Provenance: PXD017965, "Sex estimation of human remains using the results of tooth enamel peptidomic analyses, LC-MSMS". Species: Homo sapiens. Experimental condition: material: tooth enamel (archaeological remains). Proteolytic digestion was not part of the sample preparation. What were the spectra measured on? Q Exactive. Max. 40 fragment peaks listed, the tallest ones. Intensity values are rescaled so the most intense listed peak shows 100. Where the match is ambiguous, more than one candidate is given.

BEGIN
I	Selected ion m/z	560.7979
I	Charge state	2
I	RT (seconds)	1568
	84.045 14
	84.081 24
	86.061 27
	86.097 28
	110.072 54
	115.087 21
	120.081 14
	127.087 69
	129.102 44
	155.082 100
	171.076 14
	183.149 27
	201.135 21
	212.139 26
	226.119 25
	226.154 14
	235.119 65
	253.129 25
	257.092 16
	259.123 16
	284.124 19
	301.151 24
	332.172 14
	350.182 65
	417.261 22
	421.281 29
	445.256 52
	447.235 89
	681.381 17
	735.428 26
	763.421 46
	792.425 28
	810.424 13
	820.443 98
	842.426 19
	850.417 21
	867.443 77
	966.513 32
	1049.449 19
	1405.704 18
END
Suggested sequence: GPVGARGPAGPQG
Match probability: 0.90
Calculated monoisotopic mass: 1119.5785 Da
Precursor error: +2.4 ppm
Backbone bonds with an ion: 5 of 12
Protein: Collagen alpha-1(I) chain (COL1A1, P02452)
Organism: Homo sapiens
Order not shown by the fragments: G1-P2, A5-A9, P11-G13
Peak identities:
- b2, 155.082
- b10, 820.443
- y10, 867.443
- a2, 127.087
- b9, 763.421
- y11, 966.513
- a9, 735.428
- internal GPA, 226.119
- y3, 301.151
- y10-NH3, 850.417
- y3-NH3, 284.124
- immonium Q-NH3, 84.045
- a3, 226.154
- y9, 810.424